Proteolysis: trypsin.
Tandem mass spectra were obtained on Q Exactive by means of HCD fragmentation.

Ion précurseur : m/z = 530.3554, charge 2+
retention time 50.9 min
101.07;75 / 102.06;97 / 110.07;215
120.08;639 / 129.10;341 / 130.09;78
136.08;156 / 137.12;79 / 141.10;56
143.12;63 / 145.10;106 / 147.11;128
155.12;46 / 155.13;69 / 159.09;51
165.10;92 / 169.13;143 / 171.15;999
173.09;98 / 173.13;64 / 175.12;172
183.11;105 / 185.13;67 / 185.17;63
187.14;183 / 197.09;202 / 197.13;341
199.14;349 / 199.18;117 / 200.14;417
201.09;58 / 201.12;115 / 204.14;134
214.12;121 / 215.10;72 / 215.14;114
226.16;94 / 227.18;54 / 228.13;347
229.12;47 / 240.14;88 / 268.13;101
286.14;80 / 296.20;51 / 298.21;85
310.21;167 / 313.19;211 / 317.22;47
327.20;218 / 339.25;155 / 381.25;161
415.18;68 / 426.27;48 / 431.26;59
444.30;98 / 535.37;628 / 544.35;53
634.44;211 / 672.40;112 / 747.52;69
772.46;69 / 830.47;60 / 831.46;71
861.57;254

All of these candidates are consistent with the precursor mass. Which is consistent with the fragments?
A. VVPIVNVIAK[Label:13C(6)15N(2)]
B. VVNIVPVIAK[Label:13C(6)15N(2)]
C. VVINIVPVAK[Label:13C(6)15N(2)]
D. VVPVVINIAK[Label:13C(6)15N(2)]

Answer B: VVNIVPVIAK[Label:13C(6)15N(2)]. Matches (b and y ions) = 6 for A, 10 for B, 6 for C and 6 for D.

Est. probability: 99%
Assigned peaks: 171.15 [a2], 535.37 [y5], 199.14 [b2], 861.57 [y8], 327.20 [int(VNI)], 313.19 [b3], 634.44 [y6], 310.21 [int(IVP)], 381.25 [int(PVIA)], 339.25 [y3], 226.16 [y2], 137.12 [y1-H2O], 155.13 [y1], 747.52 [y7], 296.20 [int(VPV)], 426.27 [b4]